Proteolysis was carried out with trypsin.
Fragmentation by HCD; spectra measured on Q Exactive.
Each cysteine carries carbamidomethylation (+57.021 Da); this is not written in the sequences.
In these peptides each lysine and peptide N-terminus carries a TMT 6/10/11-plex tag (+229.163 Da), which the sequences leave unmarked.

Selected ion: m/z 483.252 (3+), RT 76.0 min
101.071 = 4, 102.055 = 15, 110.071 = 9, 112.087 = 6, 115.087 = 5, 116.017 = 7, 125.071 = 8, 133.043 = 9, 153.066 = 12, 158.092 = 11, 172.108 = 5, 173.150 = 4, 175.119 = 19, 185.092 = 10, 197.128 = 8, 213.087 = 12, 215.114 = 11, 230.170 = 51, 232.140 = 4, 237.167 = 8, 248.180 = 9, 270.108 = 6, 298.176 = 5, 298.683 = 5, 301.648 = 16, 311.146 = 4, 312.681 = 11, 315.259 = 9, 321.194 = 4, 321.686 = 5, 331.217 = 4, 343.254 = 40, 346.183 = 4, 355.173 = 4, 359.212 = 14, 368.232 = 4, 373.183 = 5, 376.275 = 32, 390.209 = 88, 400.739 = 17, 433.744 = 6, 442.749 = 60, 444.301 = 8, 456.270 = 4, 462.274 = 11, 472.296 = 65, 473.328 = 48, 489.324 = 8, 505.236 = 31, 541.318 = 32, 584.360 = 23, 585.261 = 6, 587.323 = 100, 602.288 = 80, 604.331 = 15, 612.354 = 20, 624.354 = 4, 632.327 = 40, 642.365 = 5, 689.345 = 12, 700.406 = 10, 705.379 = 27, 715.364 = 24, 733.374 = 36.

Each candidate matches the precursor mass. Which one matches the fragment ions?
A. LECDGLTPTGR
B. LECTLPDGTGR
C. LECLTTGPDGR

B - LECTLPDGTGR.

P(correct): 0.99
What each peak is:
| m/z | ion |
|---|---|
| 390.209 | y4 |
| 602.288 | y6 |
| 472.296 | b2 |
| 230.170 | cleaved tag |
| 632.327 | b3 |
| 343.254 | b1 |
| 733.374 | b4 |
| 505.236 | y5 |
| 705.379 | a4 |
| 175.119 | y1 |
| 301.648 | y6^2 |
| 604.331 | a3 |
| 102.055 | immonium E |
| 213.087 | int. PD |
| 158.092 | y1-17 |
| 215.114 | y2-17 |
| 185.092 | int. PD-28 |
| 315.259 | a1 |
| 133.043 | immonium C(cam) |
| 444.301 | a2 |
| 270.108 | int. PDG |
| 585.261 | y6-17 |
| 112.087 | immonium R-17 |
| 373.183 | y4-17 |
| 232.140 | y2 |